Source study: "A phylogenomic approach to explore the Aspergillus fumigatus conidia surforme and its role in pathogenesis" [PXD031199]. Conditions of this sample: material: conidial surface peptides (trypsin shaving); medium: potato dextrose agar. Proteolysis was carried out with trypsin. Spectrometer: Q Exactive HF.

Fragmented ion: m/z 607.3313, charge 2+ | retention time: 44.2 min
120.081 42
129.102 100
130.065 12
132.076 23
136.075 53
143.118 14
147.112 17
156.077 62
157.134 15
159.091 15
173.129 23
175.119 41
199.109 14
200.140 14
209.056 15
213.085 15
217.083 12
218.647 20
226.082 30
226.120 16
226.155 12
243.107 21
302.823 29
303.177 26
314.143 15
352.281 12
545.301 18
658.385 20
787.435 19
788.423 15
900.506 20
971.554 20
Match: NQAIEIIEQR
Confidence in the match: 99%
Could also be: none close
Modified residues: none; Chemical formula: C51H88N16O18; Calculated monoisotopic mass: 1212.6463 Da; Mass error: +1.5 ppm; Bond coverage: 7 of 9; Measured neutral mass: 1212.648 Da; Order taken from the database: N1-Q2, I7-E8
Assignments:
175.12  y(1)
226.08  b(2)-NH3
243.11  b(2)
303.18  y(2)
314.14  b(3)
545.30  y(4)
658.39  y(5)
787.44  y(6)
900.51  y(7)
971.55  y(8)